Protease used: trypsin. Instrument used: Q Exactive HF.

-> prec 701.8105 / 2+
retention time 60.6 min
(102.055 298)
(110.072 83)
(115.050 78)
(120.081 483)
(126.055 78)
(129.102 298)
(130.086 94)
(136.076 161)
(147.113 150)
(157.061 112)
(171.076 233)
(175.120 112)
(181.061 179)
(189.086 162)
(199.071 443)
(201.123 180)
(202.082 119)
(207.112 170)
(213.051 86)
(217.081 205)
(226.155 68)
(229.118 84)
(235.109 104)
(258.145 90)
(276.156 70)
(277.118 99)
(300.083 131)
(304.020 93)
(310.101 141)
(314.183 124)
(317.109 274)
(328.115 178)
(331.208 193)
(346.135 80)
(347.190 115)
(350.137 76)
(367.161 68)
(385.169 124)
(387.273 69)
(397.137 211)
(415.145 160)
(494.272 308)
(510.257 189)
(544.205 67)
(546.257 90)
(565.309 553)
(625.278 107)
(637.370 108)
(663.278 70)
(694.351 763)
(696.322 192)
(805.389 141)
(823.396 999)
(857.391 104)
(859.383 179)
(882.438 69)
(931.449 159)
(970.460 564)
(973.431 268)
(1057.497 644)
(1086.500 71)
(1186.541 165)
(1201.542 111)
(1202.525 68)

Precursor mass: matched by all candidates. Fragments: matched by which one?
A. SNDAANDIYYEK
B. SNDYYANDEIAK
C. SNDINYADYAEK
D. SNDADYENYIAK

The answer is C, SNDINYADYAEK. Counting the matched b and y ions gives 6 for A, 5 for B, 12 for C and 5 for D.

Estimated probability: 0.99
Labelled peaks: Imm-E 102.055, y1-18 129.102, y1-17 130.086, Imm-Y 136.076, y1 147.113, b2 202.082, y2-18 258.145, y2 276.156, b3-17 300.083, b3 317.109, y3 347.190, y4 510.257, y5 625.278, y6 696.322, y7 859.383, y8 973.431, y9 1086.500, y10 1201.542